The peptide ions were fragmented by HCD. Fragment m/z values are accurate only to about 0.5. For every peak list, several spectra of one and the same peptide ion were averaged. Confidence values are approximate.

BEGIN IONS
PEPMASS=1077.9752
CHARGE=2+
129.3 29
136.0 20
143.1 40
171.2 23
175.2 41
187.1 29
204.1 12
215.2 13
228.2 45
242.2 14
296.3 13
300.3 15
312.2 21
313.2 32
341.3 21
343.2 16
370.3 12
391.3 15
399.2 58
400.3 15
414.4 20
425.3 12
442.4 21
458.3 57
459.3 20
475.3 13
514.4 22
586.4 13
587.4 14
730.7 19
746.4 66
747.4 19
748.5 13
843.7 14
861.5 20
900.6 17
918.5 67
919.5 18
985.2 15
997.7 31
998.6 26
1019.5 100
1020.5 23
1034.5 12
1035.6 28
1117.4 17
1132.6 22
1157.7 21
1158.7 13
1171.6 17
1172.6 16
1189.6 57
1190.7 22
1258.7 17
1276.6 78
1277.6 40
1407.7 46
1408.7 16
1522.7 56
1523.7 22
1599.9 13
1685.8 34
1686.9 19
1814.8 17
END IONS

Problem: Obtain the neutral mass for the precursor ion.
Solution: The m/z less the proton mass (1.00728), all multiplied by 2, is 2153.936 Da.

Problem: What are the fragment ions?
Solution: 175.2 = y1 +R, 312.2 = y2 +H, 399.2 = y3 +S, 514.4 = y4 +D, 746.4 = y6 +TM, 918.5 = y8 +GD, 1019.5 = y9 +T, 1132.6 = y10 +L, 1189.6 = y11 +G, 1276.6 = y12 +S, 1407.7 = y13 +M, 1522.7 = y14 +D, 1685.8 = y15 +Y, 843.7 = y15++, 1814.8 = y16 +E, 171.2 = b2 +GL, 228.2 = b3 +G, 341.3 = b4 +L, 1171.6 = y11-H2O, 586.4 = y11-H2O++, 1258.7 = y12-H2O, 143.1 = a2, 313.2 = a4, 442.4 = a5, 861.5 = b8-H2O or y7, 400.3 = y3 isotope, 747.4 = y6 isotope, 919.5 = y8 isotope, 1020.5 = y9 isotope, 1190.7 = y11 isotope, 1277.6 = y12 isotope, 1408.7 = y13 isotope, 1523.7 = y14 isotope, 1686.9 = y15 isotope

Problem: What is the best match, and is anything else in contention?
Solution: GLGLEYDMSGLTGDTMDSHR, probability 0.99